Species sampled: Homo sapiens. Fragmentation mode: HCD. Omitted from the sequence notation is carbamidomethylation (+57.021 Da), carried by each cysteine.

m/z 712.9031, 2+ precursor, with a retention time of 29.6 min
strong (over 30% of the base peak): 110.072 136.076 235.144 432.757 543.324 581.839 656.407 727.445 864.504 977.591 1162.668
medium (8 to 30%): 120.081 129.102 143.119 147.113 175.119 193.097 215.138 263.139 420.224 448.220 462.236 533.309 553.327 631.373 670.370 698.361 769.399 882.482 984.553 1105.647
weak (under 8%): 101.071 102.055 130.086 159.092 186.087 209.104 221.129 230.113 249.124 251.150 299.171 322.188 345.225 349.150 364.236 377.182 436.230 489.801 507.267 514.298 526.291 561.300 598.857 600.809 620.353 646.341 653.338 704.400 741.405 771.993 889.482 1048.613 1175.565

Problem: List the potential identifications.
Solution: YVGGALHALPTGLR (confidence 99%)

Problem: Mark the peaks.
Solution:
110.072 → Imm-H
136.076 → Imm-Y
175.119 → y(1)+
186.087 → internal GGA
209.104 → internal HA
235.144 → a(2)+
251.150 → internal LH
263.139 → b(2)+
299.171 → internal GGAL
322.188 → internal ALH
345.225 → y(3)+
377.182 → b(4)+
420.224 → a(5)+
432.757 → y(8)++
448.220 → b(5)+
533.309 → a(6)+
543.324 → y(5)+
553.327 → y(11)++
561.300 → b(6)+
581.839 → y(12)++
631.373 → y(13)++
656.407 → y(6)+
670.370 → a(7)+
698.361 → b(7)+
727.445 → y(7)+
741.405 → a(8)+
769.399 → b(8)+
864.504 → y(8)+
882.482 → b(9)+
977.591 → y(9)+
1105.647 → y(11)+
1162.668 → y(12)+

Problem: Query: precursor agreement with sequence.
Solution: The mass error is -1.4 ppm, as the calculated m/z is 712.9041.